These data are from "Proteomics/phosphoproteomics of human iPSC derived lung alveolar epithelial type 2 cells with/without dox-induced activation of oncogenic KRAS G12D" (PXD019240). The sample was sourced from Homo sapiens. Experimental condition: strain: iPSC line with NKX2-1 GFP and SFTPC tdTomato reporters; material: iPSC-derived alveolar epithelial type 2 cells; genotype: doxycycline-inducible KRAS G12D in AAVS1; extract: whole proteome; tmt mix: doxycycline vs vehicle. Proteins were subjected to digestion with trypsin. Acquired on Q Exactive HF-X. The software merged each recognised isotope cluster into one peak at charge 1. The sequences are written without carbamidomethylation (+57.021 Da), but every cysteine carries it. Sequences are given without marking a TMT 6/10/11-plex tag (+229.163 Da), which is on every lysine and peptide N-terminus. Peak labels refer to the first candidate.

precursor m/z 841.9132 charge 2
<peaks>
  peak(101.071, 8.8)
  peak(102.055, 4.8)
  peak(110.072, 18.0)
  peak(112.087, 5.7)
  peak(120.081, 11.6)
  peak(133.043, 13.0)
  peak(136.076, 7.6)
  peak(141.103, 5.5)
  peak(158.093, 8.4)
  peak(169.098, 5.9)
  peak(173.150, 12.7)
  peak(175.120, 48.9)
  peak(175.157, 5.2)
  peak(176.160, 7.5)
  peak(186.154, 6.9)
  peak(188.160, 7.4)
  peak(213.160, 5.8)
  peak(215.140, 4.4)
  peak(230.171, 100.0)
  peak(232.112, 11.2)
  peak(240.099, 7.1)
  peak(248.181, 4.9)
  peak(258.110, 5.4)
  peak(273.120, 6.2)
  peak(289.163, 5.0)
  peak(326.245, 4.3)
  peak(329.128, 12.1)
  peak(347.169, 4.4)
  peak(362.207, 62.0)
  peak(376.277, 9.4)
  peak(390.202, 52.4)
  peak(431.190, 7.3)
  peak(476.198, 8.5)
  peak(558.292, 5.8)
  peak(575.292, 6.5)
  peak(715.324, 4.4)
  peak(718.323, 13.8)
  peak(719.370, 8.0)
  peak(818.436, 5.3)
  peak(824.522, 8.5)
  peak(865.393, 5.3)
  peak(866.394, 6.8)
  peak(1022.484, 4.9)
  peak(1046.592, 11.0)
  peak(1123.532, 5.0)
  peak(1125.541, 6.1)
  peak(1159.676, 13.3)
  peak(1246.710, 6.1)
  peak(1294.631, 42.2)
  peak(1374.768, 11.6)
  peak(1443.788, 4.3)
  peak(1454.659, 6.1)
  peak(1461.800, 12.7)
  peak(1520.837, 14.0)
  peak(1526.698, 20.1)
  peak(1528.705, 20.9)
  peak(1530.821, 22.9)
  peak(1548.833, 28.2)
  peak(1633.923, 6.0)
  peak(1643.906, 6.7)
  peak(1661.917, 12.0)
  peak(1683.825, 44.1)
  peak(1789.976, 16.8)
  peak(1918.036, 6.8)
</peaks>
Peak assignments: imm R-NH3 at 112.09, imm F at 120.08, imm C(cam) at 133.04, y1-NH3 at 158.09, y1 at 175.12, whole tag at 230.17, y2-NH3 at 273.12, int. PAC at 329.13, y3 at 347.17, a1 at 362.21, b1 at 390.20, y4-NH3 at 431.19, int. PACF at 476.20, b3 at 558.29, b4 at 718.32, y7 at 719.37, y8 at 818.44, b5 at 865.39, y10 at 1125.54
Suggested sequence: CPACFVGTITGDR (99%)
Formula: C68[13C]4H116N19[15N]O22S2; Monoisotopic mass: 1681.8119 Da; Mass error: -0.0 ppm; Explained intensity: 44%; Cleavages seen: 7 of 12; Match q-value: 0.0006; Source protein: Phosphoribosylformylglycinamidine synthase (PFAS, O15067); Location: 584-596; Precursor neutral mass: 1681.812 Da